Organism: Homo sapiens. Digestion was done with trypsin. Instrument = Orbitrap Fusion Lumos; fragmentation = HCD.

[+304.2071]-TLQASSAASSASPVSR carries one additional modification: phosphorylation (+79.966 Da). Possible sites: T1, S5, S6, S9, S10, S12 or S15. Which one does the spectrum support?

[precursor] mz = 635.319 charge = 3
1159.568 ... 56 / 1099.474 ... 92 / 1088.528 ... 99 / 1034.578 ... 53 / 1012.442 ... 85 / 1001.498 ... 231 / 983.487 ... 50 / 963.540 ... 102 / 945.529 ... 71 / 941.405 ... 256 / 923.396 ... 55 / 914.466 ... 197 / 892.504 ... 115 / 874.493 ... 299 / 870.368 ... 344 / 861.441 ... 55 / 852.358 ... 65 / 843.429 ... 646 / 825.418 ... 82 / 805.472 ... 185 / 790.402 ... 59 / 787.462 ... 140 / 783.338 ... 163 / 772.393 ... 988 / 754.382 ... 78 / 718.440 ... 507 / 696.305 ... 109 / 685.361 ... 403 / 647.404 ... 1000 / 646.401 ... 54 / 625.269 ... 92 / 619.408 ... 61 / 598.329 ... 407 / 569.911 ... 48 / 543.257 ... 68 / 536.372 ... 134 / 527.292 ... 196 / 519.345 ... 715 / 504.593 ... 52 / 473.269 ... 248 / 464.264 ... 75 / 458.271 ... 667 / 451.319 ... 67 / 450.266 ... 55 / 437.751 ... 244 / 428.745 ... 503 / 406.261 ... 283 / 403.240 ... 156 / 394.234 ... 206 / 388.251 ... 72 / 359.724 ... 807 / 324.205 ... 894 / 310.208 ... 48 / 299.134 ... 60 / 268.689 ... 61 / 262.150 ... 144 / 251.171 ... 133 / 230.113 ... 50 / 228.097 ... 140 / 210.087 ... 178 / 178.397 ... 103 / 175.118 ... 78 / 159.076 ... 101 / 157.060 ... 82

[+304.2071]-TLQASSAASSAS[+79.9663]PVSR, with S12 as the site. What is seen for y5 at 625.269 and y6 at 696.305 fits S12 and does not fit S10. Checked against y5 at 625.269, y6 at 696.305 and y7 at 783.338: S12 fits, no fit for S9. The site that agrees with y2 at 262.150 and y4 at 458.271 is S12 and not S15.

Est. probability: 99%
Peak identities:
ion	m/z
b3	647.404
y8-H3PO4	772.393
b2	519.345
y4	458.271
y9-H3PO4	843.429
b4	718.440
y6-H3PO4	598.329
y7-H3PO4	685.361
y8	870.368
b6-H2O	874.493
b1	406.261
y9	941.405
y11-H3PO4	1001.498
y10-H3PO4	914.466
y5-H3PO4	527.292
b5	805.472
y7	783.338
y2	262.150
b5-H2O	787.462
b6	892.504
y6	696.305
b7	963.540
int(AS)	159.076
y12-H3PO4	1088.528
y5	625.269
y11	1099.474
y10	1012.442
y1	175.118
b7-H2O	945.529
y8-H2O	852.358
a3	619.408
y13-H3PO4	1159.568
y9-H2O	923.396
b8	1034.578
int(SAA)	230.113